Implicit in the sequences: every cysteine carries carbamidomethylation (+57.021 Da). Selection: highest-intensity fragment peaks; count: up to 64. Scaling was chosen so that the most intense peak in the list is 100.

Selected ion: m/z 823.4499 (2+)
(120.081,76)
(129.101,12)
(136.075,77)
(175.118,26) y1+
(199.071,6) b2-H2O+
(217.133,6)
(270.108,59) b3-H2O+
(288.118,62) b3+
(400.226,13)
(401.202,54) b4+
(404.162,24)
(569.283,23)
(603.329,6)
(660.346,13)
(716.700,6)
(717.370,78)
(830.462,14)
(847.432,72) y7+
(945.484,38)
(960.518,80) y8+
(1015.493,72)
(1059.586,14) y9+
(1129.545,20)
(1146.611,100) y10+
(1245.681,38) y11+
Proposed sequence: DTALVSVIGLEEIMR
P(correct): 0.90
Next best: n/a
Molecular formula: C71H124N18O24S
Theoretical neutral mass: 1644.8757 Da
Precursor mass error: +5.8 ppm
Explained intensity: 52%
Bond coverage: 7 of 14
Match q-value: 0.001
Source protein: Amino acid ABC transporter, permease protein (PP_0281, Q88R53)
Precursor neutral mass: 1644.885 Da
Residues the ladder does not order: D1-A3, G9-M14

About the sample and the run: Source organism: Pseudomonas putida KT2440. The sample: strain: PaW85 (KT2440 isogenic); material: whole cells; genotype: rluA deletion; medium: M9 glucose + casamino acids; time: mid-log phase. Proteins were cut into peptides with trypsin. Mass spectrometer: LTQ Orbitrap XL.